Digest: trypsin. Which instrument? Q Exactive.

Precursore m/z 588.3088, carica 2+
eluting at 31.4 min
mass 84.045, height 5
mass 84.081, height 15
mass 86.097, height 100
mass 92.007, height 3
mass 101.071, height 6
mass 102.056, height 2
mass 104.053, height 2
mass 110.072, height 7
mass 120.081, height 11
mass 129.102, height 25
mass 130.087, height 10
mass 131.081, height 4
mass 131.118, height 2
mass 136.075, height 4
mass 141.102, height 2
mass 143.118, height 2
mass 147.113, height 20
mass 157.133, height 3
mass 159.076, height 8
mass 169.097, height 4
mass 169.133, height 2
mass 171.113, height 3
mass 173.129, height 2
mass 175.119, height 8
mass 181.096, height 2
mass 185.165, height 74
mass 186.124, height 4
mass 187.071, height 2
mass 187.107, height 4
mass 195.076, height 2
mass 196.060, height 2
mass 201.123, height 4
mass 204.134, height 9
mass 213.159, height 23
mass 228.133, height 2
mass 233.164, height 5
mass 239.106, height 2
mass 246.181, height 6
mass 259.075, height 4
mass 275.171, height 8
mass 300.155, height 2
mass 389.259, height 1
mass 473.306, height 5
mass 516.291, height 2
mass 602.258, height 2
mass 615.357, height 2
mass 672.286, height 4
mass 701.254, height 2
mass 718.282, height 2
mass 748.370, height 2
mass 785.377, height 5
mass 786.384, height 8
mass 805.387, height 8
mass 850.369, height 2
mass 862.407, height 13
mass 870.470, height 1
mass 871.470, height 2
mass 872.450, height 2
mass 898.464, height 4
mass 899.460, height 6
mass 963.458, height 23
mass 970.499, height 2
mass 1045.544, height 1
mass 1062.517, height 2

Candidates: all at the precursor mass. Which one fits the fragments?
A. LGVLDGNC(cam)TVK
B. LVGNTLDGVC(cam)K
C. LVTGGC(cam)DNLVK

Answer: C (LVTGGC(cam)DNLVK). Matched b and y ions per candidate: 4 for A, 4 for B and 9 for C.

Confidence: firm, 99%
Marked peaks:
y1	147.113
y2	246.181
y4	473.306
y6	748.370
y7	805.387
y8	862.407
y9	963.458
y10	1062.517
b2	213.159
y1-H2O	129.102
y1-NH3	130.087
a2	185.165
int TG-CO	131.081
int TG	159.076
int VT-CO	173.129
int VT	201.123
int NL	228.133
immonium K-NH3	84.081
immonium L/I	86.097